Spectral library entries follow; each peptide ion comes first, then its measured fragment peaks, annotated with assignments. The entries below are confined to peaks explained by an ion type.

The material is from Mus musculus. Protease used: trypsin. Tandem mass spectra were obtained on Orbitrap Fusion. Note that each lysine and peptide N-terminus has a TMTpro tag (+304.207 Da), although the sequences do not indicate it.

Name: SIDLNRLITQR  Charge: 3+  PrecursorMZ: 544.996
158.093 14 = y1-NH3
175.119 62 = y1
230.114 12 = int(TQ)
303.179 18 = y2
392.248 15 = b1
404.228 30 = y3
502.300 14 = b6++
505.333 18 = b2
507.316 100 = y8++
517.312 18 = y4
620.360 38 = b3
630.396 18 = y5
883.515 16 = y7-NH3
996.600 21 = y8-NH3
1111.625 21 = y9-NH3
Chance of being right: 0.99

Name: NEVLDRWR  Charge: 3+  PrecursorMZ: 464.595
112.087 13 = immonium R-NH3
159.092 19 = immonium W
175.119 91 = y1
259.154 100 = y3++
305.215 20 = tag ion
344.173 31 = y2-NH3
361.199 54 = y2
419.259 77 = b1
422.745 36 = y6++
500.275 30 = y3-NH3
517.301 32 = y3
548.302 71 = b2
615.302 45 = y4-NH3
728.387 75 = y5-NH3
827.454 36 = y6-NH3
956.497 27 = y7-NH3
Chance of being right: 0.95